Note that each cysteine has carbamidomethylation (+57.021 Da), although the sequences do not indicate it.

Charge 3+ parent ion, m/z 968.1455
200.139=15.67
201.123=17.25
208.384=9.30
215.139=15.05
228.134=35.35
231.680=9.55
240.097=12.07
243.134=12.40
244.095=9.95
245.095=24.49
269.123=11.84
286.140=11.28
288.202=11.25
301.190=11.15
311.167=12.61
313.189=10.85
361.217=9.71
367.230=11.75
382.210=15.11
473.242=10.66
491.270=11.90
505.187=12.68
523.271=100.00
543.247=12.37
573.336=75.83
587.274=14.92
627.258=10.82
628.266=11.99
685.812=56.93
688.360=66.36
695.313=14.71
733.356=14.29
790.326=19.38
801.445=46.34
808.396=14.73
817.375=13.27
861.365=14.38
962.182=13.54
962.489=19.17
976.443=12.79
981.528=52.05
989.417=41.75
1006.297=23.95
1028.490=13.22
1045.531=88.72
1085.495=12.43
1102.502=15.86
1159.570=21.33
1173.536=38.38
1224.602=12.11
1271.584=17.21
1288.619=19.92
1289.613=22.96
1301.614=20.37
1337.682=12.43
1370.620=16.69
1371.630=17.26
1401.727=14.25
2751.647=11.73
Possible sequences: {"LGDPDEYAQLAQSIIENPM[Oxidation]LN[Deamidated]GEVIR": "99%"}
Mods: oxidation on M19 and deamidation on N21 | Elemental formula: C125H200N32O45S | Explained intensity: 64% | Bonds covered: 15 of 25 | From protein: 3-hydroxyacyl-CoA dehydrogenase type-2 (TRIADDRAFT_22420, B3RSU4) | Protein positions: 227-252
Fragment matches:
201.123: internal-SI
215.139: internal-IE-CO
243.134: internal-IE
244.095: internal-EN
245.095: internal-PM[Oxidation]
286.140: b3
288.202: y2
491.270: y9-CH4SO^2
523.271: y9^2
573.336: y5
627.258: b6
688.360: y6
790.326: b7
801.445: y7
861.365: b8
981.528: y9-CH4SO
989.417: b9
1028.490: y9-NH3
1045.531: y9
1102.502: b10
1159.570: y10
1173.536: b11
1271.584: y11-NH3
1288.619: y11
1289.613: y11 M+1
1301.614: b12
1370.620: b13-H2O
1371.630: b13-H2O M+1

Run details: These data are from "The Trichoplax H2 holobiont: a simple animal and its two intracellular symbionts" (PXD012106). Biological source: Trichoplax sp. H2. Experimental condition: material: whole animals. Proteins were cut into peptides with trypsin. Precursors were fragmented using HCD; instrument: Q Exactive.